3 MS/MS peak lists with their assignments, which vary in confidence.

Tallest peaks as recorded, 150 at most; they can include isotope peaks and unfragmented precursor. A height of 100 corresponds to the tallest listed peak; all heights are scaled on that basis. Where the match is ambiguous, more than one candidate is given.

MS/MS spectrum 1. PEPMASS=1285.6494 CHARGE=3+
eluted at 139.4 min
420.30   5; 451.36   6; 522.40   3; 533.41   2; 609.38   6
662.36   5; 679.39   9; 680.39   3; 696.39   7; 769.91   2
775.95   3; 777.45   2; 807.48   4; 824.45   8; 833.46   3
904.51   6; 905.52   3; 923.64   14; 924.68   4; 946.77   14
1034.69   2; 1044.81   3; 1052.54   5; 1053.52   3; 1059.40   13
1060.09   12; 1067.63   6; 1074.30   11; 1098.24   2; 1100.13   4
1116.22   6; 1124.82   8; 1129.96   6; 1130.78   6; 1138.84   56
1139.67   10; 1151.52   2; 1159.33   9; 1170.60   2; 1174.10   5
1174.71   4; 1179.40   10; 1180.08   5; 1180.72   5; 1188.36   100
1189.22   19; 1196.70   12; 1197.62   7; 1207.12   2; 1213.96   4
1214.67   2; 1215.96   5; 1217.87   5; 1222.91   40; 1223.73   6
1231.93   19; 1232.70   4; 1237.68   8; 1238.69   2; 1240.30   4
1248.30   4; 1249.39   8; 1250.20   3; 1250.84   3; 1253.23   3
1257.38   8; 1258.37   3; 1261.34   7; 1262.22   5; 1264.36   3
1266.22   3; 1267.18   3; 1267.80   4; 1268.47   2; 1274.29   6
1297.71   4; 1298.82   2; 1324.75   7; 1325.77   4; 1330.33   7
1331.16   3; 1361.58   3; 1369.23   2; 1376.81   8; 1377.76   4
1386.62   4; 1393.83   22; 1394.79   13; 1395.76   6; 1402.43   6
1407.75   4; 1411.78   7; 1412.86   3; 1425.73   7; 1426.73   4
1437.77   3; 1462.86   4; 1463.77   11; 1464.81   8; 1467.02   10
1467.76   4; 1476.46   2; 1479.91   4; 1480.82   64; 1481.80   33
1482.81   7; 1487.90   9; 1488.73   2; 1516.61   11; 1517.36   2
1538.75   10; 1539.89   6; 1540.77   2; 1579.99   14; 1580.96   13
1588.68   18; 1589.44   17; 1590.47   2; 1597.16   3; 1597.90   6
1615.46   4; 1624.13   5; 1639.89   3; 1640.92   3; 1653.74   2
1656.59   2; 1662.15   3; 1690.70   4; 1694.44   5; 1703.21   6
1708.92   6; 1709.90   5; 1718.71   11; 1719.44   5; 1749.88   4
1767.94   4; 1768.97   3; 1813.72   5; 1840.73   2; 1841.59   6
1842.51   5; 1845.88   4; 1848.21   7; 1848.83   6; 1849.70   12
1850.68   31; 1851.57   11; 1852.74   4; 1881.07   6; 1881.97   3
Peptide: (+304.21)-DIENQYETQITQIEHEVSS(-18.01)SGQEVQSSAK(+304.21)
Probability: 50%
Alternative assignments: (+304.21)-DIENQYETQITQIEHEVS(-18.01)SSGQEVQSSAK(+304.21) (prob. 30%); (+304.21)-DIENQYETQITQIEHEVSSS(-18.01)GQEVQSSAK(+304.21) (prob. 5%)
Observed mass: 3853.926 Da
Fragment assignments, assuming the first:
y1+ +K(+304.21) 451.36
y2+ +A 522.40
y3+ +S 609.38
y6+ +VQS 923.64
y8+ +QE 1180.72
y9+ +G 1237.68
y10+ +S 1324.75
y11+ +S(-18.01) 1393.83
y12+ +S 1480.82
y13+ +V 1579.99
y14+ +E 1708.92
y19++ 1159.33
y28++ 1718.71
b1+ +(+304.21)-D 420.30
b2+ +I 533.41
b3+ +E 662.36
b5+ +NQ 904.51
b6+ +Y 1067.63
b7+ +E 1196.70
b8+ +T 1297.71
b9+ +Q 1425.73
b10+ +I 1538.75
b11+ +T 1639.89
b12+ +Q 1767.94
b13+ +I 1881.07
b15++ +EH 1074.30
b16++ +E 1138.84
b17++ +V 1188.36
b18++ +S 1231.93
b19++ +S(-18.01) 1266.22
b23++ 1467.02
b24++ +V 1516.61
y4-NH3+ 679.39
y7-H2O+ 1034.69
y11-NH3+ 1376.81
y12-H2O+ 1462.86
y12-NH3+ 1463.77
b9-H2O+ 1407.75
b17-H2O++ 1179.40
b18-H2O++ 1222.91
y4-NH3+ iso1 680.39
b5+ iso1 905.52
y6+ iso1 924.68
b7+ iso1 1197.62
y9+ iso1 1238.69
b8+ iso1 1298.82
y10+ iso1 1325.77
y11-NH3+ iso1 1377.76
b9+ iso1 1426.73
y12-NH3+ iso1 1464.81
y12+ iso1 1481.80
b10+ iso1 1539.89
y13+ iso1 1580.96
b11+ iso1 1640.92
y14+ iso1 1709.90
b12+ iso1 1768.97
b13+ iso1 1881.97

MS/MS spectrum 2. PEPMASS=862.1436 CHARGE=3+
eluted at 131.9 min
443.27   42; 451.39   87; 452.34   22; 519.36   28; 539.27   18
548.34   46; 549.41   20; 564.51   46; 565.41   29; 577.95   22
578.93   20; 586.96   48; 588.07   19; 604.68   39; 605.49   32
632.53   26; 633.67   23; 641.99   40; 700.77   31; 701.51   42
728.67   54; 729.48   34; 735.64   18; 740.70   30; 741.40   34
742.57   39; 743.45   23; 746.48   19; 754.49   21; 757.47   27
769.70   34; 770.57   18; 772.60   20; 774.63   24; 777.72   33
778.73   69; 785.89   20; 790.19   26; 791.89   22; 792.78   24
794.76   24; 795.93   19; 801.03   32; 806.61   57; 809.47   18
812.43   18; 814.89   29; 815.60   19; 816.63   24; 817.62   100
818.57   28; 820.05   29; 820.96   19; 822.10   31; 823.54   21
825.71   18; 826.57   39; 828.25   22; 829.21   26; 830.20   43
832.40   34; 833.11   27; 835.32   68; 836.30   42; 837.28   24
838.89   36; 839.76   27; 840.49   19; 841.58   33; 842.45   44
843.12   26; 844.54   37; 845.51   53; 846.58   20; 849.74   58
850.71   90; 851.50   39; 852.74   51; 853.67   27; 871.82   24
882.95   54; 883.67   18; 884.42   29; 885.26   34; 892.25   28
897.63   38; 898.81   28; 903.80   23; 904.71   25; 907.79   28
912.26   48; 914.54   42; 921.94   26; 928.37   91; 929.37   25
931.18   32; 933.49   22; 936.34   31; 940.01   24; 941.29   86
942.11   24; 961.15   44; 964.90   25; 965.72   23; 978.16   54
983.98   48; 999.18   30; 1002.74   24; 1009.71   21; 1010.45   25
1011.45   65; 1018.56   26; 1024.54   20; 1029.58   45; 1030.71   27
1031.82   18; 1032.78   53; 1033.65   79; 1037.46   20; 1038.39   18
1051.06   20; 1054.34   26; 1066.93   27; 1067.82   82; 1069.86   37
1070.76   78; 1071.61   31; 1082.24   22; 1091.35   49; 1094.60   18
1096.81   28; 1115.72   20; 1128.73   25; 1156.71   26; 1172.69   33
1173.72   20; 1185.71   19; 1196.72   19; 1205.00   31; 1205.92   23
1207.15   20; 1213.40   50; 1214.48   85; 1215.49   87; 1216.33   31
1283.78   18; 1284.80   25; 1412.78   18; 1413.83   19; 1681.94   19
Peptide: (+304.21)-VDINAPDVGVQGPDW(+15.99)HLK(+304.21)
Probability: 70%
Alternative assignments: another sequence or form (prob. 30%)
Observed mass: 2583.409 Da
Fragment assignments:
y1+ +K(+304.21) 451.39
y2+ +L 564.51
y3+ +H 701.51
y5+ +DW(+15.99) 1018.56
y6+ +P 1115.72
y7+ +G 1172.69
y9++ +VQ 700.77
y11++ +VG 778.73
y13++ +PD 884.42
y16++ +INA 1033.65
y17++ +D 1091.35
b2+ +(+304.21)-VD 519.36
b3+ +I 632.53
b4+ +N 746.48
b5+ +A 817.62
b6+ +P 914.54
b7+ +D 1029.58
b8+ +V 1128.73
b9+ +G 1185.71
b10+ +V 1284.80
b11+ +Q 1412.78
b12++ +G 735.64
b14+ +PD 1681.94
b14++ 841.58
b17++ +W(+15.99)HL 1067.82
b16++ or b7-H2O+ 1011.45
y1+ iso1 452.34
b5+ iso1 818.57
b7+ iso1 1030.71
y7+ iso1 1173.72
b11+ iso1 1413.83

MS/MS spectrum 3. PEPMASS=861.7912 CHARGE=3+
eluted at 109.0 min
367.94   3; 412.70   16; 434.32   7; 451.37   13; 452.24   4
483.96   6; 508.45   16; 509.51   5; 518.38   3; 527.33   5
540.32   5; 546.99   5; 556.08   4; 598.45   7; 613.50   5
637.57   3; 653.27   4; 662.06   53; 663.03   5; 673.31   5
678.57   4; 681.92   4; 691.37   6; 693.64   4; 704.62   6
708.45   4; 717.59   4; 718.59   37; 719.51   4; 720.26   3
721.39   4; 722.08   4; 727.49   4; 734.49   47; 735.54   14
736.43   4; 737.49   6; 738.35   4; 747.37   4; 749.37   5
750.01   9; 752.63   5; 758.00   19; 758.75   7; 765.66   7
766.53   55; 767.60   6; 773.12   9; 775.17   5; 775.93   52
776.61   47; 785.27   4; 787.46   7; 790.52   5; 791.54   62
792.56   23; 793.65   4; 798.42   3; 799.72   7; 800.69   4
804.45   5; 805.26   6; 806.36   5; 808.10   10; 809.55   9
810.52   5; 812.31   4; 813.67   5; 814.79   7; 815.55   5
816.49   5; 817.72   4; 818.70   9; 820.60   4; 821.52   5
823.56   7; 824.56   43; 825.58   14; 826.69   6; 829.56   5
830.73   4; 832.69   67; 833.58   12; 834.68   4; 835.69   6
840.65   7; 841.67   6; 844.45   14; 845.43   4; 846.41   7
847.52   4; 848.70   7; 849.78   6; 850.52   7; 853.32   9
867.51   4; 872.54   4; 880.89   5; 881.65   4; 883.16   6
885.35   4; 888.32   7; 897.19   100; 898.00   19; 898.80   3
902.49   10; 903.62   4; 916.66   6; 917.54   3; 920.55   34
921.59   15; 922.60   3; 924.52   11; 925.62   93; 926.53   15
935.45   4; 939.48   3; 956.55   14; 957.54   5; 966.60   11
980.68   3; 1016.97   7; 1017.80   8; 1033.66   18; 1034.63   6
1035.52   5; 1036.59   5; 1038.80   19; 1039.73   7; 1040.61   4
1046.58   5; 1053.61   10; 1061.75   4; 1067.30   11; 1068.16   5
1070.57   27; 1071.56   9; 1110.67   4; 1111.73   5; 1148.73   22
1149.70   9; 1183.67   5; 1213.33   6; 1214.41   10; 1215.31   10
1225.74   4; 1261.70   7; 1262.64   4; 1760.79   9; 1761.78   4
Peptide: (+304.21)-GPH(+57.02)VDVSGPDIDIEGPEGK(+304.21)
Probability: 65%
Alternative assignments: (+304.21)-GPHVD(+57.02)VSGPDIDIEGPEGK(+304.21) (prob. 5%); another sequence or form (prob. 30%)
Observed mass: 2582.352 Da
Fragment assignments, assuming the first:
y1+ +K(+304.21) 451.37
y2+ +G 508.45
y4+ +PE 734.49
y5+ +G 791.54
y6+ +E 920.55
y7+ +I 1033.66
y8+ +D 1148.73
y9+ +I 1261.70
y11++ +PD 737.49
y13++ +SG 809.55
y18++ 1111.73
b5+ 867.51
b6+ +V 966.60
b7+ +S 1053.61
b8+ +G 1110.67
b10++ +PD 662.06
b11++ +I 718.59
b12++ +D 775.93
b13++ +I 832.69
b14++ +E 897.19
b15++ +G 925.62
b17++ +PE 1038.80
b18++ +G 1067.30
y6-H2O+ 902.49
y1+ iso1 452.24
y2+ iso1 509.51
y4+ iso1 735.54
y5+ iso1 792.56
y6+ iso1 921.59
y7+ iso1 1034.63
y8+ iso1 1149.70
y9+ iso1 1262.64

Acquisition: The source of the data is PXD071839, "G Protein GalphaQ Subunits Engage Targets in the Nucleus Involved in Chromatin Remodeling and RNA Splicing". Organism of origin: Homo sapiens. Sample conditions: strain: HEK293A; material: cells; extract: streptavidin pulldown of biotinylated proteins; multiplexed conditions: Galphaq(Q209L)-TurboID, Galphaq(wild type)-TurboID, TurboID-CaaX control. Protein digestion was performed with trypsin. The instrument in this experiment was Orbitrap Fusion; ions were fragmented by CID. Fragment masses are of low resolution, good to about 0.5 m/z.